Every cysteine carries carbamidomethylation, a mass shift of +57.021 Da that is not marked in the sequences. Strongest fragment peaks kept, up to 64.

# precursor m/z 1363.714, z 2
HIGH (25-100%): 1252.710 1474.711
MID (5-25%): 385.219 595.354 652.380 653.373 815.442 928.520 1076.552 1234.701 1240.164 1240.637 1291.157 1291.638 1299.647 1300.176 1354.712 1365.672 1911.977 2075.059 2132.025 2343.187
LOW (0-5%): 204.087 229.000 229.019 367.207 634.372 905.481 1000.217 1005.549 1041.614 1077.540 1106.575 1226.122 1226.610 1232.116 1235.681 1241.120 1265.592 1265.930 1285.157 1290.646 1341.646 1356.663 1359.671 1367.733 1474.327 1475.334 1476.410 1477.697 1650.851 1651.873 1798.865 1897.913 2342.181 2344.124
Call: SAYSQIRVGNPWDPNILYGPLHTK
P(correct): 90%
Mods: none
Bonds covered: 11 of 23
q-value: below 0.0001
Organism: Mus musculus
Precursor neutral mass: 2725.413 Da
Order not fixed by the main ion series: S1-V8, G9-N10, P11-W12, P14-N15, P20-L21, H22-T23
Peaks accounted for: 367.207 y3-H2O, 385.219 y3, 595.354 y5, 634.372 y6-H2O, 652.380 y6, 815.442 y7, 905.481 b8, 928.520 y8, 1041.614 y9, 1076.552 b10, 1234.701 y11-H2O, 1235.681 y11-NH3, 1252.710 y11, 1290.646 b23++, 1341.646 b12-H2O, 1354.712 prec-H2O++, 1359.671 b12, 1367.733 y12, 1474.711 b13, 1650.851 y14, 1798.865 b16, 1911.977 b17, 2075.059 b18, 2132.025 b19, 2342.181 b21, 2343.187 b21 isotope

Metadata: The sample is from Mus musculus. Proteins extracted in 4% SDS, acetone precipitated, reduced/alkylated, LysC/trypsin digested, SDB-RPS StageTip desalted; Easy nLC 1000 with 50 cm C18 column, 240 min gradient, Q Exactive Plus DDA top10 HCD; MaxQuant LFQ. Experimental condition: material: primary hepatocytes; genotype: liver-specific Cluh knockout. Digestion: trypsin. Frag. method: HCD.